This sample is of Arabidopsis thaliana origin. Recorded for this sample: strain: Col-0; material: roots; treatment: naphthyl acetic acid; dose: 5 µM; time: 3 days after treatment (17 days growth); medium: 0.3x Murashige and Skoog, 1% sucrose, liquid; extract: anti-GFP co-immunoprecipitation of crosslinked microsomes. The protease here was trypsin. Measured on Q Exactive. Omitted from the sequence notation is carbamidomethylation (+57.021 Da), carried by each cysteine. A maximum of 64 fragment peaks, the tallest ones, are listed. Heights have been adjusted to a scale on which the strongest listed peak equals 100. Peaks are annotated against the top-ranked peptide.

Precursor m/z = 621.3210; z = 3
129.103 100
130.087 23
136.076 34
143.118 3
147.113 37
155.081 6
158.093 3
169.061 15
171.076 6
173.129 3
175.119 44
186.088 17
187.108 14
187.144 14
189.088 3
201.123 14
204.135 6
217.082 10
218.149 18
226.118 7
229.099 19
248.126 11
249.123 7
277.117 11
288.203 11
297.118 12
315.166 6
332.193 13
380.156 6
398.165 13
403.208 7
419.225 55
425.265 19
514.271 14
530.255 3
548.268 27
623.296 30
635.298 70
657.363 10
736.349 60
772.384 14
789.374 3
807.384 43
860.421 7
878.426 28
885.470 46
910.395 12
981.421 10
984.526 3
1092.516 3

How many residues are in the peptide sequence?
The peptide has 18 residues.

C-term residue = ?
The residue is lysine (K).

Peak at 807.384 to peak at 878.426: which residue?
Difference 71.042, in line with alanine (A) (residue mass 71.037).

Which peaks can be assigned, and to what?
129.103 [y1-H2O] | 130.087 [y1-NH3] | 147.113 [y1] | 158.093 [internal-GQ-CO] | 171.076 [internal-TS-H2O] | 186.088 [internal-GQ] | 189.088 [internal-TS] | 201.123 [y2-NH3] | 217.082 [internal-SE] | 218.149 [y2] | 315.166 [y3-NH3] | 332.193 [y3] | 419.225 [y4] | 530.255 [y5-H2O] | 548.268 [y5] | 635.298 [y6] | 657.363 [b6] | 736.349 [y7] | 789.374 [y8-H2O] | 807.384 [y8] | 860.421 [y9-H2O] | 878.426 [y9] | 885.470 [b8] | 984.526 [b9] | 1092.516 [y11]

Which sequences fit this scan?
1. IKEGQTIDVAATSESNAK 99%

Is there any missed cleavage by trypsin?
It contains 1, located after K2.

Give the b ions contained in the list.
b6, b8 and b9.

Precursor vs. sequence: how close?
Calculated m/z: 621.3216; error: -0.9 ppm.